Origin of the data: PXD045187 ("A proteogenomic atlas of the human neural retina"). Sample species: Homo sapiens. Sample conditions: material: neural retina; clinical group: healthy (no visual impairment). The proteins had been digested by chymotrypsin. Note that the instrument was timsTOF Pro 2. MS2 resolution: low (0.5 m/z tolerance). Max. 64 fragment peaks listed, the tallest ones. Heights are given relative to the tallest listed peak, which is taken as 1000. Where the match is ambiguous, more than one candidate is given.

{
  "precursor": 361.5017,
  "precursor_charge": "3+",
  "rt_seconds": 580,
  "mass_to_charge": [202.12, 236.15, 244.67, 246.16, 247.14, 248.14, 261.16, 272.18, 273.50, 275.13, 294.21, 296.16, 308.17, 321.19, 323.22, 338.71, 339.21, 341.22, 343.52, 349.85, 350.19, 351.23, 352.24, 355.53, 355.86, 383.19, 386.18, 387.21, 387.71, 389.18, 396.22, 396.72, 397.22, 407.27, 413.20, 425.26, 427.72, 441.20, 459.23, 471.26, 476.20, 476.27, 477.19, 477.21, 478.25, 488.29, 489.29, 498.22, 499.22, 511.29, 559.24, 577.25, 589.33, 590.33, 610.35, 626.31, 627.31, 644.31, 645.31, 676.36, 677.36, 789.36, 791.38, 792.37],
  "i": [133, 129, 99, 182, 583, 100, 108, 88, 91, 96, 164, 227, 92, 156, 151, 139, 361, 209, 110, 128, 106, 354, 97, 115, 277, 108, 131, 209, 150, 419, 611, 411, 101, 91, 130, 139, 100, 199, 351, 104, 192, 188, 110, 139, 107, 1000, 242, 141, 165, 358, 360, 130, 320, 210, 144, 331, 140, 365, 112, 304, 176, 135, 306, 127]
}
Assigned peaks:
| m/z | ion |
|---|---|
| 294.21 | y2 |
| 351.23 | y3 |
| 488.29 | y4 |
| 244.67 | y4++ |
| 589.33 | y5 |
| 676.36 | y6 |
| 338.71 | y6++ |
| 791.38 | y7 |
| 396.22 | y7++ |
| 407.27 | b3 |
| 789.36 | b7 |
| 459.23 | b8++ |
| 275.13 | b2-NH3 |
| 389.18 | b3-H2O |
| 476.20 | b4-H2O |
| 577.25 | b5-H2O |
| 352.24 | y3 isotope |
| 489.29 | y4 isotope |
| 677.36 | y6 isotope |
| 792.37 | y7 isotope |
Shortlist:
#1 QYDSTHGKF	99%
Modifications: none
Elemental formula: C48H67N13O16
Calculated monoisotopic mass: 1081.4829 Da
Intensity explained: 40%
Cleavages seen: 7 of 8
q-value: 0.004
From protein: Glyceraldehyde-3-phosphate dehydrogenase (GAPDH, P04406)
Precursor neutral mass: 1081.483 Da